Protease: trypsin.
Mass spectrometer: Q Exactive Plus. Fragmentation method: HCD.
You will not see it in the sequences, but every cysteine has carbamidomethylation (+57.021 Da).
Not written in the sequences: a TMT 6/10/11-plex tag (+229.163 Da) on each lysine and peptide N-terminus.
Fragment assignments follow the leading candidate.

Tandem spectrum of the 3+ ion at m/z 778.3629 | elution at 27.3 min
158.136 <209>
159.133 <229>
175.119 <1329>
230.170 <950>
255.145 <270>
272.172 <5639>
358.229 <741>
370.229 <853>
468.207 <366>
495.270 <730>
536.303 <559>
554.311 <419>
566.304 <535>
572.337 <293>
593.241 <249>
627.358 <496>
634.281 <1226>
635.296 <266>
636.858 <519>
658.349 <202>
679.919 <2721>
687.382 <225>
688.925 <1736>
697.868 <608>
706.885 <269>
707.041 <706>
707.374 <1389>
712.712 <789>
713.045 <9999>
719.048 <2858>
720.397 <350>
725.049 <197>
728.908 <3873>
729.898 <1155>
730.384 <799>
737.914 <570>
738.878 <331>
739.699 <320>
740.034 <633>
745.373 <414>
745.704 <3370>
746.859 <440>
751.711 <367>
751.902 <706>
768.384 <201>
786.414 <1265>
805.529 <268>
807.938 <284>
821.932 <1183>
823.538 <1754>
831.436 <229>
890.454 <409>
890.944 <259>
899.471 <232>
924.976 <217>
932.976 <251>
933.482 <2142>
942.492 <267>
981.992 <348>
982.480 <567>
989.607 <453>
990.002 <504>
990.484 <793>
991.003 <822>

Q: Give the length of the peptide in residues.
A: It contains 15 residues.

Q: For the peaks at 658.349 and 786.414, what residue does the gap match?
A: Difference 128.065, in line with glutamine (Q) (residue mass 128.059).

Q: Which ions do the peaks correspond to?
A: y1 +R (175.119) | y2 +P (272.172) | y5 +PGS(+79.97) (593.241) | b1 +Q (358.229) | b3 +HY (658.349) | b4 +Q (786.414) | b5(2+) +K (572.337) | b6(2+) +E (636.858) | b7(2+) +T (687.382) | b8(2+) +E (751.902) | y2-NH3 (255.145) | y5-H3PO4 (495.270) | y6-H3PO4 (566.304) | b10-H3PO4(2+) (821.932) | b13-H3PO4(2+) (982.480) | prec-H3PO4(3+) (745.704) | cleaved tag (230.170)

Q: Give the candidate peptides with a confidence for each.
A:
1. QHYQKETES(+79.97)APGS(+79.97)PR	confident, 98%

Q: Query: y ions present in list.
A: y1, y2 and y5.